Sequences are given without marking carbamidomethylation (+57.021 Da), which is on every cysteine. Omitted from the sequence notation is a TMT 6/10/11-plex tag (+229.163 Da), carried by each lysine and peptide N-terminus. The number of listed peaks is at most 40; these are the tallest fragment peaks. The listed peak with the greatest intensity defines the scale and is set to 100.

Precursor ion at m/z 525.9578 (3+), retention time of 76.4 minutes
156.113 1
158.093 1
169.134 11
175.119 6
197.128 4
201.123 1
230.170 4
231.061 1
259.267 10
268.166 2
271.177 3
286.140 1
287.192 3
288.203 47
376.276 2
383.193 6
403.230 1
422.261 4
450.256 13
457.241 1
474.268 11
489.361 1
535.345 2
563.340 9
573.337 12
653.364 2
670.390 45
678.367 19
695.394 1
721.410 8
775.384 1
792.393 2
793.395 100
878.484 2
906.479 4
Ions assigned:
* 175.12 = y1+ +R
* 288.20 = y2+ +I
* 403.23 = y3+ +D
* 474.27 = y4+ +A
* 573.34 = y5+ +V
* 670.39 = y6+ +P
* 287.19 = b1+ +G
* 450.26 = b2+ +Y
* 563.34 = b3+ +L
* 678.37 = b4+ +D
* 793.40 = b5+ +D
* 906.48 = b6+ +I
* 158.09 = y1-NH3+
* 271.18 = y2-NH3+
* 457.24 = y4-NH3+
* 653.36 = y6-NH3+
* 775.38 = b5-H2O+
* 422.26 = a2+
* 535.35 = a3+
* 878.48 = a6+
* 169.13 = int(PV-CO)
* 197.13 = int(PV)
* 231.06 = int(DD)
* 268.17 = int(PVA)
* 286.14 = int(VAD)
* 383.19 = int(PVAD)
* 230.17 = cleaved tag
Best candidate: GYLDDIPVADIR (confidence 99%)
Chemical formula: C68[13C]4H115N16[15N]O22
Explained intensity: 92%
Bond coverage: 11 of 11
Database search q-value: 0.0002
Species: Bacillus subtilis
Order not shown by the fragments: none

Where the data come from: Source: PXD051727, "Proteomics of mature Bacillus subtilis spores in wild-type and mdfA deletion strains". Sample from Bacillus subtilis PY79. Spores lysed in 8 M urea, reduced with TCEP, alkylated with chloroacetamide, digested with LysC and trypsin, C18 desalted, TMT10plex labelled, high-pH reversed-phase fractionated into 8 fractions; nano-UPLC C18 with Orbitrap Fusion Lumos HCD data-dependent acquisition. Sample conditions: strain: PY79; material: mature spores; extract: high pH reversed-phase peptide fraction; fraction: 2. Protease for the digest: trypsin.